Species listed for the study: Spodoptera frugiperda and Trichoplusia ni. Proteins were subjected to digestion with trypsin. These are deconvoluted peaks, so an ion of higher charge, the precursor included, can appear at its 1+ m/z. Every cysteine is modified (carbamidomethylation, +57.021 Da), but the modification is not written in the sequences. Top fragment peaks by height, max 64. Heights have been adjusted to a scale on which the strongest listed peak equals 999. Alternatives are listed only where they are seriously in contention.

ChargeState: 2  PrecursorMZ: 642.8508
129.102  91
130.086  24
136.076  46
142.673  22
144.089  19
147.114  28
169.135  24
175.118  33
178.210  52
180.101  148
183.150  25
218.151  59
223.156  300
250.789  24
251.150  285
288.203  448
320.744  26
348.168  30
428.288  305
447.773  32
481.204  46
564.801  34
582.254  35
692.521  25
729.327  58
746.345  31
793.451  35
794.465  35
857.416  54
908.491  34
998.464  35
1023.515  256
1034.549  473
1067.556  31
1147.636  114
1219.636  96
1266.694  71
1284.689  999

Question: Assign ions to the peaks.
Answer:
* 147.114 = y1
* 218.151 = y2
* 428.288 = y4
* 1034.549 = y9
* 1147.636 = y10
* 251.150 = b2
* 481.204 = b4
* 582.254 = b5
* 729.327 = b6
* 857.416 = b7
* 1067.556 = b9
* 129.102 = y1-H2O
* 130.086 = y1-NH3
* 348.168 = b3-H2O
* 223.156 = a2

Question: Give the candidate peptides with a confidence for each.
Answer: HLDDTFKPLAK (high)